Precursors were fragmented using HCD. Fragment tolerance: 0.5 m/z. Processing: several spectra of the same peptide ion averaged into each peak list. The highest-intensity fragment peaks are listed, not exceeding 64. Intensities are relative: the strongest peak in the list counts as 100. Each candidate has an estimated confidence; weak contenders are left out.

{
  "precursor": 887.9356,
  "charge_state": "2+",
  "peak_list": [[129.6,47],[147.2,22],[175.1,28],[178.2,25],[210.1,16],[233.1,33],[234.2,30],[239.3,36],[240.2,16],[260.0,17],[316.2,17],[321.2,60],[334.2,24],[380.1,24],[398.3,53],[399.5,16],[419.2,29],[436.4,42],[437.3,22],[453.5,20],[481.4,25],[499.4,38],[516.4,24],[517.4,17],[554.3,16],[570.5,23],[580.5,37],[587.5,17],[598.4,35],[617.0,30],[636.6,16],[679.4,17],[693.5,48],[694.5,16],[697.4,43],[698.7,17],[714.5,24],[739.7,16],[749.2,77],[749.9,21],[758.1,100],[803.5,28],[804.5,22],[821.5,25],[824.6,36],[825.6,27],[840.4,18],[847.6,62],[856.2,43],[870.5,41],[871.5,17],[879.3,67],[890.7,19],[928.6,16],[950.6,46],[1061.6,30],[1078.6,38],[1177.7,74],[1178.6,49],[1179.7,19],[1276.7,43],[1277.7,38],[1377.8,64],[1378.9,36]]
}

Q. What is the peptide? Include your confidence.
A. M[+15.9949]LHTVVQEQGSLDSSK
Confidence: secure, 99%

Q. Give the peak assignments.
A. 147.2 [y1], 233.1 [a2], 321.2 [y3], 380.1 [b3-H2O], 398.3 [b3], 419.2 [y4-NH3], 436.4 [y4], 481.4 [b4-H2O], 499.4 [b4], 570.5 [b10++ or a5], 580.5 [b5-H2O or y11-H2O++], 598.4 [b5], 636.6 [y6], 679.4 [b6-H2O], 693.5 [y7], 694.5 [y7 isotope], 697.4 [b6], 758.1 [y14++], 803.5 [y8-H2O], 821.5 [y8], 879.3 [precursor-H2O++], 950.6 [y9], 1078.6 [y10], 1177.7 [y11], 1178.6 [y11 isotope], 1276.7 [y12], 1277.7 [y12 isotope], 1377.8 [y13], 1378.9 [y13 isotope]

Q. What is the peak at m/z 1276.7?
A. Identity of m/z 1276.7: y12 - the last 12 residues (VVQEQGSLDSSK), charge 1+.

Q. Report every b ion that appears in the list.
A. b3, b4, b5 and b6.